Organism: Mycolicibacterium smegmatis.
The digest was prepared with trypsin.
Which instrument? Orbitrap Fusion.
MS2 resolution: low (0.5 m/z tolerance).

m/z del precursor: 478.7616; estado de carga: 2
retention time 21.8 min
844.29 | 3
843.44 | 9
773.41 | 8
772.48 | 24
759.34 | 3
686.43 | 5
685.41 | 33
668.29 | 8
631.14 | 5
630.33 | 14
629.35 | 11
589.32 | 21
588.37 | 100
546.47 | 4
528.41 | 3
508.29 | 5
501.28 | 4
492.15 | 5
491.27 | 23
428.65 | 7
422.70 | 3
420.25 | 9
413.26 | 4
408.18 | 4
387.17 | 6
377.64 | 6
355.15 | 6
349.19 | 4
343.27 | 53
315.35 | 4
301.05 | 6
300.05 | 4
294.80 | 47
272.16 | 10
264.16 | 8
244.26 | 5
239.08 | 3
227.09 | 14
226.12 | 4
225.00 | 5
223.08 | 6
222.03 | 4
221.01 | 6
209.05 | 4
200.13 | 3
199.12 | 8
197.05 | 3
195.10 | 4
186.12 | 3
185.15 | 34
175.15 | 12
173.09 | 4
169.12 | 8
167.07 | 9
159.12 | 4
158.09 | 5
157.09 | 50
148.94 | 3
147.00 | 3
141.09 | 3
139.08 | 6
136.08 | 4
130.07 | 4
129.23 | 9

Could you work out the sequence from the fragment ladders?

A neutral mass of 955.509 Da follows from the precursor at m/z 478.7616 with charge 2+.

y-ion ladder, read starting at the C-terminus, from H2O plus a proton (19.018):
y1 175.15: +156.13 = R
y3 349.19: +174.04 = maybe S + S
y4 420.25: +71.06 = A
y5 491.27: +71.02 = A
y6 588.37: +97.10 = P
y7 685.41: +97.04 = P
y8 772.48: +87.07 = S
y9 843.44: +70.96 = A
MH+ minus the last y ion: 113.08 = L/I

Starting from a proton (1.007), the b series reads from the N-terminus:
b2 185.15: +184.14 = a gap that could be A + L/I, or P + S
b3 272.16: +87.01 = S

So far the sequence reads LASPPAA<174.04>R, with masses in place of the unread parts. Each L may be isoleucine.

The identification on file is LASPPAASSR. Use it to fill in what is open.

174.04 = SS (calculated 174.064)
Total: 955.509 Da calculated, 955.509 Da from the precursor.

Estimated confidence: firm
Assigned peaks: {"157.09": "a2 or y1-H2O", "167.07": "b2-H2O", "175.15": "y1", "185.15": "b2", "272.16": "b3", "294.80": "y6 2+", "343.27": "y7 2+", "349.19": "y3", "420.25": "y4", "491.27": "y5", "492.15": "y5 isotope", "588.37": "y6", "589.32": "y6 isotope", "685.41": "y7", "686.43": "y7 isotope", "772.48": "y8", "773.41": "y8 isotope", "843.44": "y9", "844.29": "y9 isotope"}